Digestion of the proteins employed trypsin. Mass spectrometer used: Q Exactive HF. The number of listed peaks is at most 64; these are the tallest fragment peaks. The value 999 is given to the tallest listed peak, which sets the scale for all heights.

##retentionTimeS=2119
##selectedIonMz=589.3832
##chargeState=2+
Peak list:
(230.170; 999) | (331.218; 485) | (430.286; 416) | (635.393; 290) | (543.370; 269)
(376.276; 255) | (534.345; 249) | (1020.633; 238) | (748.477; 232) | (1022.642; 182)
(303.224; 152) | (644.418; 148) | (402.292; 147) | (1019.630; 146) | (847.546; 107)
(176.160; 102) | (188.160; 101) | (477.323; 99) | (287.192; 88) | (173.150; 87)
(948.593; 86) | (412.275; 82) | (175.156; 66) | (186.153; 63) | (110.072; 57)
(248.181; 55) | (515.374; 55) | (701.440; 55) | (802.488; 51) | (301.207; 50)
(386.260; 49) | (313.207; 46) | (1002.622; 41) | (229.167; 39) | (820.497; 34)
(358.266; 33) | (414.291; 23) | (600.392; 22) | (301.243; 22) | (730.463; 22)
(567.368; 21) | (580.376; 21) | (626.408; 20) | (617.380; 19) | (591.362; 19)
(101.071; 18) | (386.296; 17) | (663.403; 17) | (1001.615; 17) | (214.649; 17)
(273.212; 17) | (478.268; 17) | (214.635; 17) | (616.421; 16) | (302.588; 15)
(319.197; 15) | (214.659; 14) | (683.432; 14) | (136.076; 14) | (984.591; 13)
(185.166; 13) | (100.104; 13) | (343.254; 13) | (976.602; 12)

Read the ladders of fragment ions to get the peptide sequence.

Charge 2+ and m/z 589.3832 put the neutral mass of the precursor at 1176.752 Da.

From the C-terminus, the y series, with water plus one proton (19.018) as its origin:
y1 376.276: +357.258 = K(+229.16)
y2 477.323: +101.047 = T
y3 534.345: +57.022 = G
y4 635.393: +101.048 = T
y5 748.477: +113.084 = L/I
y6 847.546: +99.069 = V
The gap from the last y ion to the whole peptide (MH+) is 330.21, which corresponds to T with the terminal +229.16

b ladder, read from the N-terminal end, beginning with a proton (1.007):
b1 331.218: +330.211 = T with the terminal +229.16
b2 430.286: +99.068 = V
b3 543.370: +113.084 = L/I
b4 644.418: +101.048 = T
b5 701.440: +57.022 = G
b6 802.488: +101.048 = T
Beyond the last b ion, up to the whole peptide (MH+, less water): 357.26 = K(+229.16)

For the matched peptide, (+229.16)-TVLTGTK(+229.16), the calculated mass is 1176.748 Da. Telling L from I takes more than these masses.

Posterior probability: 0.99
Peak assignments:
230.170 intact tag
303.224 a1
331.218 b1
358.266 y1-18
376.276 y1
402.292 a2
412.275 b2-18
430.286 b2
477.323 y2
515.374 a3
534.345 y3
543.370 b3
580.376 prec-18^2+
616.421 a4
617.380 y4-18
626.408 b4-18
635.393 y4
644.418 b4
683.432 b5-18
701.440 b5
730.463 y5-18
748.477 y5
802.488 b6
847.546 y6